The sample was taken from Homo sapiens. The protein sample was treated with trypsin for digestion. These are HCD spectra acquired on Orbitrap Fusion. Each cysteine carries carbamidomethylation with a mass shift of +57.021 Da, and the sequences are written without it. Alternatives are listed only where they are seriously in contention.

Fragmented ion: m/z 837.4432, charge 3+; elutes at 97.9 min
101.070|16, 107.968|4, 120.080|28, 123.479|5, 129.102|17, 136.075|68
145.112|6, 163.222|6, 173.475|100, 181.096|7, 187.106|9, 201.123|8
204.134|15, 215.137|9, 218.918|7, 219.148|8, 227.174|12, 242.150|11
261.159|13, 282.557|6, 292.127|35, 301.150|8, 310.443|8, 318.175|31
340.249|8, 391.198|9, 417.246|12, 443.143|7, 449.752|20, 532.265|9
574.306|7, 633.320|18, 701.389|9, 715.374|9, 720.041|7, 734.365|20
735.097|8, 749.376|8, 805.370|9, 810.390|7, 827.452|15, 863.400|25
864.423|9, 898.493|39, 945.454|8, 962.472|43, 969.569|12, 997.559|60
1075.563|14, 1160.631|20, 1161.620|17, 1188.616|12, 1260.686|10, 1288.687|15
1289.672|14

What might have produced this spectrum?
TLDREVIAVYQLFVETTDVNGK, probability 99%

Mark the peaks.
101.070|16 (immonium Q), 107.968|4 (unassigned), 120.080|28 (immonium F), 123.479|5 (unassigned), 129.102|17 (y1-H2O), 136.075|68 (immonium Y)
145.112|6 (unassigned), 163.222|6 (unassigned), 173.475|100 (unassigned), 181.096|7 (unassigned), 187.106|9 (y2-NH3), 201.123|8 (unassigned)
204.134|15 (y2), 215.137|9 (b2), 218.918|7 (unassigned), 219.148|8 (unassigned), 227.174|12 (unassigned), 242.150|11 (internal-QL)
261.159|13 (internal-LF), 282.557|6 (unassigned), 292.127|35 (internal-YQ), 301.150|8 (y3-NH3), 310.443|8 (unassigned), 318.175|31 (y3)
340.249|8 (unassigned), 391.198|9 (internal-VYQ), 417.246|12 (y4), 443.143|7 (unassigned), 449.752|20 (b8++), 532.265|9 (y5)
574.306|7 (unassigned), 633.320|18 (y6), 701.389|9 (b12++), 715.374|9 (unassigned), 720.041|7 (unassigned), 734.365|20 (y7)
735.097|8 (unassigned), 749.376|8 (unassigned), 805.370|9 (unassigned), 810.390|7 (unassigned), 827.452|15 (b7), 863.400|25 (y8)
864.423|9 (unassigned), 898.493|39 (b8), 945.454|8 (y9-NH3), 962.472|43 (y9), 969.569|12 (a9), 997.559|60 (b9)
1075.563|14 (unassigned), 1160.631|20 (b10), 1161.620|17 (unassigned), 1188.616|12 (unassigned), 1260.686|10 (a11), 1288.687|15 (b11)
1289.672|14 (unassigned)